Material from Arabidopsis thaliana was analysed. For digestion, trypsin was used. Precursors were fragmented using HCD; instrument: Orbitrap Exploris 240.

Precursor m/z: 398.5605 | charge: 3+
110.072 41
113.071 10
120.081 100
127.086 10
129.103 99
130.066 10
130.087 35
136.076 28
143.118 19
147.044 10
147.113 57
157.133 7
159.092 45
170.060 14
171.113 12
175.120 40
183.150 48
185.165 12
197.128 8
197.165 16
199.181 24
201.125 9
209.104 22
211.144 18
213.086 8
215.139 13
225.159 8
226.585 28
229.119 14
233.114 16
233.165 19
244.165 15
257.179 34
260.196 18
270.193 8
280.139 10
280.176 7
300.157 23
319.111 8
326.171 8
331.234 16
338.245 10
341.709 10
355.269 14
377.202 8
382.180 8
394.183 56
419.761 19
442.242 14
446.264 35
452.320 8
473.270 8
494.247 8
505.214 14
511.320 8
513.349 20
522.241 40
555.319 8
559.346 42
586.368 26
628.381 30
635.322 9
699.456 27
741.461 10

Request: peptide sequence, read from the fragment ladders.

The neutral mass of the precursor (m/z 398.5605, 3+) is 1192.660 Da.

We read the y series from the C-terminus, starting from water plus a proton (19.018):
y1 147.113: +128.095 = K
y2 260.196: +113.083 = L/I
y3 331.234: +71.038 = A
y4 446.264: +115.030 = perhaps D
y5 559.346: +113.082 = L/I
Last y -> MH+ (whole peptide): 634.32 = residues not identified by this step

The b ladder begins at 1.007 (a proton) and is read from the N-terminus:
b2 209.104: +208.097 = perhaps A + H (order unknown)
b3 280.139: +71.035 = A
b4 394.183: +114.044 = N
b? 522.241: +128.058 = perhaps Q, or A + G (order unknown)
b? 635.322: +113.081 = L/I

Combined: <208.097>AN<128.058>LL<115.030>ALK. These steps give only the mass of each gap. L is written for L/I.

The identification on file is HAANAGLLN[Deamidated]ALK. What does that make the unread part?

208.097 Da is HA, whose residues add up to 208.096.
128.058 Da is AG, whose residues add up to 128.059.
115.030 Da is N[Deamidated], whose residues add up to 115.027.
Its calculated mass is 1192.656 Da, and the precursor gives 1192.660.

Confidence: 99%
Explained peaks: y1-H2O 129.103; y1 147.113; b4 394.183; y5 559.346; imm. H 110.072; b6 522.241; y1-NH3 130.087; y4 446.264; int LN[Deamidated]A 300.157; b2 209.104; y2 260.196; y3 331.234; b5++ 233.114; b6-NH3 505.214; b3 280.139; b7 635.322; a6 494.247; y5++ 280.176